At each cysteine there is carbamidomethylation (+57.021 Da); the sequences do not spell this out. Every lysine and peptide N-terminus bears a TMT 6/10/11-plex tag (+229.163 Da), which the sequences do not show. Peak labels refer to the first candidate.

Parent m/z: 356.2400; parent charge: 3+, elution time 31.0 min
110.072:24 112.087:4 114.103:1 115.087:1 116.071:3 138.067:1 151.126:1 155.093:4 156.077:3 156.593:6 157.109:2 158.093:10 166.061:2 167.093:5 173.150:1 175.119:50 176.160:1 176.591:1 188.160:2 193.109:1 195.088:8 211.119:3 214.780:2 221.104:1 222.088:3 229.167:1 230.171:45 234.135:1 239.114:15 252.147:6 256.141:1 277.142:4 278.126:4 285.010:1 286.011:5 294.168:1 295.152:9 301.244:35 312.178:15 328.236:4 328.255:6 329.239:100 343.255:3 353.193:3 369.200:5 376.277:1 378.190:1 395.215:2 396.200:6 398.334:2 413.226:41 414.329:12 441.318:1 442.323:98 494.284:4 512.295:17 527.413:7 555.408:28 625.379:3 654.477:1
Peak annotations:
110.072 H immonium
112.087 R-NH3 immonium
156.593 y2++
157.109 y1-H2O
158.093 y1-NH3
175.119 y1
211.119 internal-TH-CO
221.104 internal-TH-H2O
230.171 cleaved tag
239.114 internal-TH
294.168 y2-H2O
295.152 y2-NH3
301.244 a1
312.178 y2
329.239 b1
395.215 y3-H2O
396.200 y3-NH3
413.226 y3
414.329 a2
442.323 b2
494.284 y4-H2O
512.295 y4
527.413 a3
555.408 b3
625.379 y5
654.477 b4
Top hit: VLLVTHR (90%)
Modifications: only the fixed ones
Formula: C46[13C]4H88N13[15N]O11
Theoretical neutral mass: 1065.6862 Da
Explained intensity: 85%
Protein match: Serine/threonine-protein kinase SBK2 (Sbk2, P0C5K1)

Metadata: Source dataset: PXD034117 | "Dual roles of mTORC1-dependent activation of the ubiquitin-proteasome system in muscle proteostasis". Species sampled: Mus musculus. The sample: material: skeletal muscle. Digested with trypsin. Mass spectrometer used: Q Exactive HF.